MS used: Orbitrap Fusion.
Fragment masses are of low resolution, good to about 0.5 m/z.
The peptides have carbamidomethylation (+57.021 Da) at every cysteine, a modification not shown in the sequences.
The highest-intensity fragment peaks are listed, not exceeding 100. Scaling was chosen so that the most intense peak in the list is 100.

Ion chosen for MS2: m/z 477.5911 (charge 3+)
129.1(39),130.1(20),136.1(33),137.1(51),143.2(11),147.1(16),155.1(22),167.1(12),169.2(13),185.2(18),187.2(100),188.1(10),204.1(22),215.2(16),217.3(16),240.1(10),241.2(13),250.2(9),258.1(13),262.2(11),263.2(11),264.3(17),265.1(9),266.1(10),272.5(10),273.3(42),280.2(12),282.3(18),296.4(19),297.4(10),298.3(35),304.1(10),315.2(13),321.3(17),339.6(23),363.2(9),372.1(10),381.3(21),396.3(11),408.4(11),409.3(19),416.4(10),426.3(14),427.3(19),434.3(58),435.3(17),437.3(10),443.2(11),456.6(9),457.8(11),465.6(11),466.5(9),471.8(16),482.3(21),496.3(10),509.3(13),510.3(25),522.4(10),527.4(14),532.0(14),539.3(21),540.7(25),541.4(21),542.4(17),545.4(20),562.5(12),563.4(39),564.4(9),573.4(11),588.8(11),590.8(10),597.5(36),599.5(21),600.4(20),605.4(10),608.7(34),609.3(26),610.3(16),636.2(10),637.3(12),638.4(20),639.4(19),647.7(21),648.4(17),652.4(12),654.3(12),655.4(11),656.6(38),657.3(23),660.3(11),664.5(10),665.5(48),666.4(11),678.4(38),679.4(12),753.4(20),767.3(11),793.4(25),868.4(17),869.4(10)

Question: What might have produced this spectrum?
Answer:
1. TLR(+10.01)EQDDELR(+10.01)K(+8.01) - 99%

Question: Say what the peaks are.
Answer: 187.2 -> a2, 434.3 -> y3, 137.1 -> y1-H2O, 665.5 -> y10 2+, 563.4 -> y4, 678.4 -> y5, 608.7 -> y9 2+, 510.3 -> b4, 793.4 -> y6, 155.1 -> y1, 381.3 -> b3, 545.4 -> y4-H2O, 753.4 -> b6, 638.4 -> b5, 321.3 -> y2, 868.4 -> b7, 435.3 -> y3 isotope, 215.2 -> b2, 679.4 -> y5 isotope, 869.4 -> b7 isotope, 564.4 -> y4 isotope

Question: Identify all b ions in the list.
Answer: b2, b3, b4, b5, b6 and b7.

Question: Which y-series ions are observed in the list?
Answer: y1, y2, y3, y4, y5, y6, y9 and y10.